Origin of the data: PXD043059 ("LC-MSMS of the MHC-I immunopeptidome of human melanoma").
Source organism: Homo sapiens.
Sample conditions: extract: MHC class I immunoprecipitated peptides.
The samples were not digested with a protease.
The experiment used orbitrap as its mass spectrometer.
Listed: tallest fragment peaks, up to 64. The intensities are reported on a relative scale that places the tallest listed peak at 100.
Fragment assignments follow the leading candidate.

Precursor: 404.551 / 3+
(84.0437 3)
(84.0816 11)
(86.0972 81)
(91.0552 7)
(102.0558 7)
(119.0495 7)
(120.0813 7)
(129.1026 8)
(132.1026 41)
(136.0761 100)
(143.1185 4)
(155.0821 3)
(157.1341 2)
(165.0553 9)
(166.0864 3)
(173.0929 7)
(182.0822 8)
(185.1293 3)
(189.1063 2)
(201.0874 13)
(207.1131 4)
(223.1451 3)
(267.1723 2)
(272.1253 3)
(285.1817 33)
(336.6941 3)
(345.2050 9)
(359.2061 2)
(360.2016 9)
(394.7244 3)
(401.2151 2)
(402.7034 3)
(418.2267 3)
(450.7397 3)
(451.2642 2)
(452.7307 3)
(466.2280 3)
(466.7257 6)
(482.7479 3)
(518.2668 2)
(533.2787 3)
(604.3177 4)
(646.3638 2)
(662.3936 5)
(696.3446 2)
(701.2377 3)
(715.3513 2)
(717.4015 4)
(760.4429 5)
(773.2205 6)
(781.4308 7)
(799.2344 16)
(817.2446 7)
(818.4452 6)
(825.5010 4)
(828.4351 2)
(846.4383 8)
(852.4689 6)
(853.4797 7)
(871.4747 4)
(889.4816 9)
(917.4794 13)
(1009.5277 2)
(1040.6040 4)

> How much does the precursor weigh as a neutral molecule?
Multiplying (m/z − 1.00728) by 3 gives a neutral mass of 1210.631 Da.

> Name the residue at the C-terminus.
Leucine or isoleucine (L/I)

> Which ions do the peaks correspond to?
132.1026  y1 +L
533.2787  b4
646.3638  b5 +I
717.4015  b6 +A
359.2061  b6 2+
846.4383  b7 +E
917.4794  b8 +A
828.4351  b7-H2O
853.4797  b8-CH4SO
818.4452  a7
889.4816  a8
157.1341  IA-CO internal
173.0929  AE-CO internal
185.1293  IA internal
201.0874  AE internal
272.1253  AEA internal
518.2668  M[Oxidation]KEI internal
84.0437  imm E-H2O
84.0816  imm K-NH3
86.0972  imm L/I
102.0558  imm E
136.0761  imm Y

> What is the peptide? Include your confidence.
KM[Oxidation]KEIAEAYL, probability 0.99

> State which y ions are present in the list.
y1.

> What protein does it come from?
Heat shock-related 70 kDa protein 2 (HSPA2, P54652), residues 127 to 136 (other genes whose proteins hold it: 2).

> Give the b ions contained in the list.
b4, b5, b6, b7 and b8.

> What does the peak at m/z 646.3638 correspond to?
m/z 646.3638 represents b5, namely the first 5 residues (KMKEI), charge 1+.